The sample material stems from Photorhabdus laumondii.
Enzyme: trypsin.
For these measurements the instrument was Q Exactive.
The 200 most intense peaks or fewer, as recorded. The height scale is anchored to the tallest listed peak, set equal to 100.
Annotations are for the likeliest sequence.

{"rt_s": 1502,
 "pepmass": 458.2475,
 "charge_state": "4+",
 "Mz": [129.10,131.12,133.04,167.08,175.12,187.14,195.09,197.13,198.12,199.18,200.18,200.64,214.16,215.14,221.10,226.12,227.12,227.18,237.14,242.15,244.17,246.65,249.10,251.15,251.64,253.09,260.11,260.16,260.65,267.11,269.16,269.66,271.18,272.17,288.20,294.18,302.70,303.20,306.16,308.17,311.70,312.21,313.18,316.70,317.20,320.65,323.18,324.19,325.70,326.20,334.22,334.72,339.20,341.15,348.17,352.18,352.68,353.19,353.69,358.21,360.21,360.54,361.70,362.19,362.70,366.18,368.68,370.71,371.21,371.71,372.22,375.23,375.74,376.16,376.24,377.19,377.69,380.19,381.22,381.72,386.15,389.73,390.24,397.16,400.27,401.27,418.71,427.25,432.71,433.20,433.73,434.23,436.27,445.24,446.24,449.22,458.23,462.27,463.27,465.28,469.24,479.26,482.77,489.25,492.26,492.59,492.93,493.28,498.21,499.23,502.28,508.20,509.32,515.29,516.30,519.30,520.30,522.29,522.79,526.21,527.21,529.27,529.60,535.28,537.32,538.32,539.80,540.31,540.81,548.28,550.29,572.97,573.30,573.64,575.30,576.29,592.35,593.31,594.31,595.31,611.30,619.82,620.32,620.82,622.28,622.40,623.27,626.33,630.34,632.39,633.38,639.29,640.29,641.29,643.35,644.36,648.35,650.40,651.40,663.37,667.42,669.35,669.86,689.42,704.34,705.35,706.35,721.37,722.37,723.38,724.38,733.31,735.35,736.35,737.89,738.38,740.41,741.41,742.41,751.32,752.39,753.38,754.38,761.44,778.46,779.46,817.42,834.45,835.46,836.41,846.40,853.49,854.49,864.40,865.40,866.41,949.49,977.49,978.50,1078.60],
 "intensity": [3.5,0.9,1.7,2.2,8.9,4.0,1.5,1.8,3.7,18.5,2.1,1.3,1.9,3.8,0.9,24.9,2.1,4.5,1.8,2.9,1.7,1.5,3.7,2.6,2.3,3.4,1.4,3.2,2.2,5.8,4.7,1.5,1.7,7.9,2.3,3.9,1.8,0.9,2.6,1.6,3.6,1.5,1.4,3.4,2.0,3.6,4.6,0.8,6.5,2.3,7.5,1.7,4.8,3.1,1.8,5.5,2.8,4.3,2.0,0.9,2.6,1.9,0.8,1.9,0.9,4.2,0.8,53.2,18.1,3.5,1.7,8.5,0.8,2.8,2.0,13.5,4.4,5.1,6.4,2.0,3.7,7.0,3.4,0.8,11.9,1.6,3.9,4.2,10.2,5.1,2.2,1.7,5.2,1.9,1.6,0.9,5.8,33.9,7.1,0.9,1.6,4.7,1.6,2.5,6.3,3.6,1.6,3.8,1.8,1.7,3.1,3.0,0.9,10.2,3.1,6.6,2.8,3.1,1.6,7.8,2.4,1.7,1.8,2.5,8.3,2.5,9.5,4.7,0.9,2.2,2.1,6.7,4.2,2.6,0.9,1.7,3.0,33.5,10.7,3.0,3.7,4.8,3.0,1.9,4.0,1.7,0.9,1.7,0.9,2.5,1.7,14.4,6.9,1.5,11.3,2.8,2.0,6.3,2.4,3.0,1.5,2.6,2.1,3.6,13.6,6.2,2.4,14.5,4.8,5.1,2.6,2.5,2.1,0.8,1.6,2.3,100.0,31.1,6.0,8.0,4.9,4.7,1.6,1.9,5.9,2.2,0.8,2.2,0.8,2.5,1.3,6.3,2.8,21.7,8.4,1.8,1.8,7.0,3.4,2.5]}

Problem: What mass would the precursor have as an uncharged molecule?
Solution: 1828.961 Da, from (m/z − 1.00728) × 4.

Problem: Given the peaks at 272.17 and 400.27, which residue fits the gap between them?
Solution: Spacing 128.10 -> lysine (K), residue mass 128.09.

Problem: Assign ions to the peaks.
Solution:
mz,ion
175.12,y1
272.17,y2
400.27,y3
200.64,y3^2+
515.29,y4
643.35,y5
740.41,y6
370.71,y6^2+
853.49,y7
427.25,y7^2+
1078.60,y9
539.80,y9^2+
360.21,y9^3+
619.82,y10^2+
669.35,y11^2+
737.89,y12^2+
492.26,y12^3+
535.28,y13^3+
572.97,y14^3+
227.18,b2
493.28,b4
592.35,b5
977.49,b8
489.25,b8^2+
626.33,y5-NH3
313.18,y5-H2O^2+
723.38,y6-NH3
361.70,y6-H2O^2+
362.19,y6-NH3^2+
482.77,y8-NH3^2+
611.30,y10-NH3^2+
199.18,a2
465.28,a4
949.49,a8
198.12,int(PQ-CO)
214.16,int(QI-CO)
226.12,int(PQ)
237.14,int(HV)
242.15,int(QI)
249.10,int(EH-H2O)
260.11,int(VC(cam))
267.11,int(EH)
339.20,int(PQI)
341.15,int(PQD)
348.17,int(EHV-H2O)
366.18,int(EHV)
380.19,int(LEH)
386.15,int(C(cam)PQ)
397.16,int(HVC(cam))
469.24,int(PQDK)
479.26,int(LEHV)
499.23,int(C(cam)PQI)
526.21,int(EHVC(cam))
133.04,imm. C(cam)
200.18,a2 iso1
227.12,int(PQ) iso1
360.54,y9^3+ iso1
362.70,y6-NH3^2+ iso1
371.21,y6^2+ iso1
371.71,y6^2+ iso2
372.22,y6^2+ iso3
401.27,y3 iso1
492.59,y12^3+ iso1
492.93,y12^3+ iso2
516.30,y4 iso1
527.21,int(EHVC(cam)) iso1
540.31,y9^2+ iso1
540.81,y9^2+ iso2
573.30,y14^3+ iso1
573.64,y14^3+ iso2
620.32,y10^2+ iso1
620.82,y10^2+ iso2
644.36,y5 iso1
669.86,y11^2+ iso1
724.38,y6-NH3 iso1
738.38,y12^2+ iso1
741.41,y6 iso1
742.41,y6 iso2
854.49,y7 iso1
978.50,b8 iso1

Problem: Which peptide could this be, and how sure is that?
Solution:
* ILEHVC(cam)PQIPQDKPR (very high)
Another precursor seems to contribute: KGHLTLQMSSLR, charge 3, m/z 457.59; its peaks: y2 288.20, b3 323.18, y3 375.23, b4 436.27, y4 462.27, b5 537.32, y5 593.31, b6 650.40, y6 721.37, b7 778.46, y7 834.45